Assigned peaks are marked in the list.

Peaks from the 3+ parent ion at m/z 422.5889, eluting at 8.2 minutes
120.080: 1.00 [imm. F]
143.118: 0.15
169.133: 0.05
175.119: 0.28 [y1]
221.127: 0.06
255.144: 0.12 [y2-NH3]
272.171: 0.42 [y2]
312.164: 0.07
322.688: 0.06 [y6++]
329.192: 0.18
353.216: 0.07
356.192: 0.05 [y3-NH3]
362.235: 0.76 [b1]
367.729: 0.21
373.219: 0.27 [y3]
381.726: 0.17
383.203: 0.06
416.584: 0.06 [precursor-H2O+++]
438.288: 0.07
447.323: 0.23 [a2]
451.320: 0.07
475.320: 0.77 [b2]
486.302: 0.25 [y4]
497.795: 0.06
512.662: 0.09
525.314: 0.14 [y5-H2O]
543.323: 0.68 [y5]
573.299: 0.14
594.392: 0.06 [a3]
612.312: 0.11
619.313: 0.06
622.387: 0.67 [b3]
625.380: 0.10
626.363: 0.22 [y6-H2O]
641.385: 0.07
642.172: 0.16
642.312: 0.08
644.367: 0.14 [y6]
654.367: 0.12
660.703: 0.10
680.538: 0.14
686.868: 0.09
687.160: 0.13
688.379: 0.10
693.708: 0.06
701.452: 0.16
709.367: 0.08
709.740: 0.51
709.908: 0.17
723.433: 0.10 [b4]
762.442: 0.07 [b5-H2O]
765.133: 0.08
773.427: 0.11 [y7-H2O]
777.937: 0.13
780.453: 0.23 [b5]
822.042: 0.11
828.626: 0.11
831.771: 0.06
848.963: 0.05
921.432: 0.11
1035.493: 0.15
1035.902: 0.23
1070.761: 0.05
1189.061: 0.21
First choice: [+304.2071]-GLFTGLTPR (firm, 99%)
Mods: a TMTpro tag on the N-terminus | Theoretical neutral mass: 1264.7464 Da | Precursor error: -1.2 ppm | Intensity explained: 57% | Bond coverage: 8 of 8 | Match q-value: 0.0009

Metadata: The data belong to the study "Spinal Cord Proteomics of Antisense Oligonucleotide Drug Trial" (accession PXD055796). The sample was sourced from Homo sapiens. Digestion of the proteins employed trypsin. These are HCD spectra acquired on Orbitrap Astral.